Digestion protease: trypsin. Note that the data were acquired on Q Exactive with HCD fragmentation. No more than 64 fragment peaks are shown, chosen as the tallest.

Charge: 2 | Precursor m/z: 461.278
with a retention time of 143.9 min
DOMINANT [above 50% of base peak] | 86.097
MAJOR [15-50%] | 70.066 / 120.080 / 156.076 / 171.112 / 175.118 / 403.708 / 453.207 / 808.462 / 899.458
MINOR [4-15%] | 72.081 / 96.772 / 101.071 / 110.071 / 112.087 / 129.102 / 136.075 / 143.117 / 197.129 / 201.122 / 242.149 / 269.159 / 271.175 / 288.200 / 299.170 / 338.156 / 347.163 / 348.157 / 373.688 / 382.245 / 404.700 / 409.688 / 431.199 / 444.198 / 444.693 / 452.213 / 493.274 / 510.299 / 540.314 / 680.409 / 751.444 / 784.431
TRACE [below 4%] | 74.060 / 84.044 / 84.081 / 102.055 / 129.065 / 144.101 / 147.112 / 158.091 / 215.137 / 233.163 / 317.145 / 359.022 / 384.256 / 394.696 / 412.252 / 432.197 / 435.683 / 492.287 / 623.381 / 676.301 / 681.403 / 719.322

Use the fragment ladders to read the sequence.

Precursor m/z = 461.278, charge = 2+, neutral mass = 920.541 Da.

Here is the y series, read from the C-terminus and starting from water plus a proton (19.018):
y1 156.076: +137.058 = H
y2 269.159: +113.083 = L/I
y3 382.245: +113.086 = L/I
y4 510.299: +128.054 = Q
y5 623.381: +113.082 = L/I
y6 680.409: +57.028 = G
y7 751.444: +71.035 = A
y8 808.462: +57.018 = G
Subtracting the last y ion from MH+: 113.09 = L/I

With a proton (1.007) as the starting point, the b ladder from the N-terminus reads:
b2 171.112: +170.105 = a gap that could be A + V, or G + L/I
b3 242.149: +71.037 = A
b4 299.170: +57.021 = G
b5 412.252: +113.082 = L/I
b6 540.314: +128.062 = Q
How far from the last b ion to MH+ minus water? 363.22 = unidentified residues

Record: peptide LGAGLQILH, matched; mass 920.544 Da, calculated. The masses do not tell L from I, so that choice is not read from the ladders.

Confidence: high
Peak annotations: immonium Q-NH3 (84.044), immonium L/I (86.097), immonium Q (101.071), immonium H (110.071), int. GA (129.065), a2 (143.117), y1 (156.076), b2 (171.112), b3 (242.149), y2 (269.159), a4 (271.175), b4 (299.170), y3 (382.245), a5 (384.256), b5 (412.252), y4-H2O (492.287), y4-NH3 (493.274), y4 (510.299), b6 (540.314), y5 (623.381), y6 (680.409), y7 (751.444), y8 (808.462)